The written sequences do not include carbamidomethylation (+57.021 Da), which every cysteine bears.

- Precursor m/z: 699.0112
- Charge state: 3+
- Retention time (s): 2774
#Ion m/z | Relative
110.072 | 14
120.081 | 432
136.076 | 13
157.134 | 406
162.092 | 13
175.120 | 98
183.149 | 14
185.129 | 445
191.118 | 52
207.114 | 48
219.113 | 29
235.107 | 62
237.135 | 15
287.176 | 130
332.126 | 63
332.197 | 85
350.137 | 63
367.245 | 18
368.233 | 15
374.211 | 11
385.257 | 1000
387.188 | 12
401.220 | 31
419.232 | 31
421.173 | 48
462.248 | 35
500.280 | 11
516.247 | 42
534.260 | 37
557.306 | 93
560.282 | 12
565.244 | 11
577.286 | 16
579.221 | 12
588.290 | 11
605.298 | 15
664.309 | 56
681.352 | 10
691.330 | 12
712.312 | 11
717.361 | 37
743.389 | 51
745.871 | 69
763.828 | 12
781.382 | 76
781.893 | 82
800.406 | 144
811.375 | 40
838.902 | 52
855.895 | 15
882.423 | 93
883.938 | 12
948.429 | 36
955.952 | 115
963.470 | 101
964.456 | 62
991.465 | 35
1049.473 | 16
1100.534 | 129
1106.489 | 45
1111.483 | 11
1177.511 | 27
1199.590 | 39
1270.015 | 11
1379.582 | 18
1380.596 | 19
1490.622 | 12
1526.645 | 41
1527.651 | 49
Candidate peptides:
* LAFSDAGPHVHYGWGDPIR	confident
Modified residues: none | Formula: C97H135N27O26 | Theoretical neutral mass: 2094.0072 Da | Taxon: Homo sapiens
Peak identities:
- 175.120: y1
- 385.257: y3
- 500.280: y4
- 557.306: y5
- 743.389: y6
- 800.406: y7
- 963.470: y8
- 1100.534: y9
- 1199.590: y10
- 717.361: y12^2
- 745.871: y13^2
- 781.382: y14^2
- 838.902: y15^2
- 882.423: y16^2
- 955.952: y17^2
- 991.465: y18^2
- 185.129: b2
- 332.197: b3
- 419.232: b4
- 534.260: b5
- 605.298: b6
- 855.895: b16^2
- 367.245: y3-H2O
- 368.233: y3-NH3
- 401.220: b4-H2O
- 516.247: b5-H2O
- 157.134: a2
- 191.118: int. AF-CO
- 207.114: int. FS-CO
- 219.113: int. AF
- 235.107: int. FS
- 237.135: int. HV
- 332.126: int. FSD-H2O
- 350.137: int. FSD
- 421.173: int. AFSD
- 691.330: int. PHVHYG
- 110.072: imm(H)
- 120.081: imm(F)
- 136.076: imm(Y)

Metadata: The sample analysed here came from Homo sapiens. MS/MS fragmentation: HCD.